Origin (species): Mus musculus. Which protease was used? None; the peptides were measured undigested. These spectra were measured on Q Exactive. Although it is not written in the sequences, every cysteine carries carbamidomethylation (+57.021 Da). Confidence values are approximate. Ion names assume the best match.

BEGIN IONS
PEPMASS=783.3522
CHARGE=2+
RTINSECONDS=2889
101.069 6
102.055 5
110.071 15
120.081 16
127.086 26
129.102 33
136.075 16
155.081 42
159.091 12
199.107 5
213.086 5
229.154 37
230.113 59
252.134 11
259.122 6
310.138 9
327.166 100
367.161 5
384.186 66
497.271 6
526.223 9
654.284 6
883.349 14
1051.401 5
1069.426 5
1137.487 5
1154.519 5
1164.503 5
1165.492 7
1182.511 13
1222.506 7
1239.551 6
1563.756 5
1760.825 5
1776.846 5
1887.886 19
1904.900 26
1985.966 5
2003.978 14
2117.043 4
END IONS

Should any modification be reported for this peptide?
Yes. Modification list: cyclisation to pyroglutamate on the N-terminus.

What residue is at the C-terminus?
N = asparagine.

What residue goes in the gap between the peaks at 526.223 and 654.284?
Taking the difference yields 128.061, in agreement with glutamine (Q), residue mass 128.059.

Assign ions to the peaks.
internal GP-CO 127.09; internal GP 155.08; immonium W 159.09; y2-NH3 213.09; y2 230.11; internal GPP 252.13; y3-NH3 310.14; y3 327.17; y4-NH3 367.16; y4 384.19; y5 497.27; b5 526.22; b6 654.28; b8 883.35; b9 1069.43; y10-H2O 1137.49; a10 1154.52; b10-H2O 1164.50; b10-NH3 1165.49; b10 1182.51; b11-NH3 1222.51

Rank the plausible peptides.
[Gln->pyro-Glu]-QNGKDQNDWIGPPN (secure)